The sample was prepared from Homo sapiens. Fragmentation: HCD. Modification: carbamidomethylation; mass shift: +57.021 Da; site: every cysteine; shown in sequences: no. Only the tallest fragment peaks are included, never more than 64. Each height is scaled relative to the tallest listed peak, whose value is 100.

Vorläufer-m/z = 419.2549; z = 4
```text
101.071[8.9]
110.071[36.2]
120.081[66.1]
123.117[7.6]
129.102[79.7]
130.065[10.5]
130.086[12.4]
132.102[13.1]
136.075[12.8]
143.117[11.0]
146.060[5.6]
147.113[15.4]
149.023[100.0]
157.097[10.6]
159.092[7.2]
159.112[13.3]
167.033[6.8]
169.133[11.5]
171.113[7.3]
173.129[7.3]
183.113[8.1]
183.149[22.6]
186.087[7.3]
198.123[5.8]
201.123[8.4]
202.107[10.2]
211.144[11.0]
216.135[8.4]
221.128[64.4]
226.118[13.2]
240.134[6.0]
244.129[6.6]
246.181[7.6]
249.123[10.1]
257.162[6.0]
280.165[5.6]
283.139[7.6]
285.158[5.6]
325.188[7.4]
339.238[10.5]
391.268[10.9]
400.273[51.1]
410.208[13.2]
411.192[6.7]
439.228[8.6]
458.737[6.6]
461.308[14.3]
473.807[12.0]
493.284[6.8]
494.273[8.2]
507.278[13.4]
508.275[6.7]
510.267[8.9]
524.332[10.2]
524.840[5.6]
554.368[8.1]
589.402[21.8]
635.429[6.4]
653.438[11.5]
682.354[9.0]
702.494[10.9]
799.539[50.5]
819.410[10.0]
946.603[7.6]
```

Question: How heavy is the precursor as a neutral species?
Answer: 1672.990 Da, which is the difference m/z − 1.00728 multiplied by 4.

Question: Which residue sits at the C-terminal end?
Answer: K, that is, lysine.

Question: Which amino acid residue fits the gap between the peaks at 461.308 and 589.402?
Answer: The spacing comes out at 128.094. That corresponds to lysine (K), residue mass 128.095.

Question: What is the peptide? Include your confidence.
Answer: VGSVGGAVTFPLKSKVK [very strong]

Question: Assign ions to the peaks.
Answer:
m/z 129.102: a2
m/z 120.081: immonium F
m/z 221.128: internal TF-CO
m/z 400.273: y7 2+
m/z 799.539: y7
m/z 183.149: internal PL-CO
m/z 589.402: y5
m/z 147.113: y1
m/z 461.308: y4
m/z 226.118: b3-H2O
m/z 130.086: y1-NH3
m/z 473.807: y8 2+
m/z 653.438: internal PLKSKV
m/z 211.144: internal PL
m/z 143.117: internal AV-CO
m/z 391.268: y7-H2O 2+
m/z 157.097: b2
m/z 339.238: internal PLK
m/z 524.332: y9 2+
m/z 249.123: internal TF
m/z 510.267: b7-H2O
m/z 439.228: b6-H2O
m/z 201.123: internal VT
m/z 216.135: a3
m/z 183.113: internal VT-H2O
m/z 554.368: internal PLKSK
m/z 946.603: y8
m/z 246.181: y2
m/z 325.188: b4-H2O
m/z 173.129: internal VT-CO
m/z 186.087: internal GGA
m/z 171.113: internal AV
m/z 244.129: b3

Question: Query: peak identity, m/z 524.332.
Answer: m/z: 524.332 | Ion: y9 2+ | Description: the last 9 residues (TFPLKSKVK), charge 2+

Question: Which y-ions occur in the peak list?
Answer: y1, y2, y4, y5, y7, y8 and y9.

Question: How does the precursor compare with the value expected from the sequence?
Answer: m/z calculated: 419.2542. Resulting error: +1.7 ppm.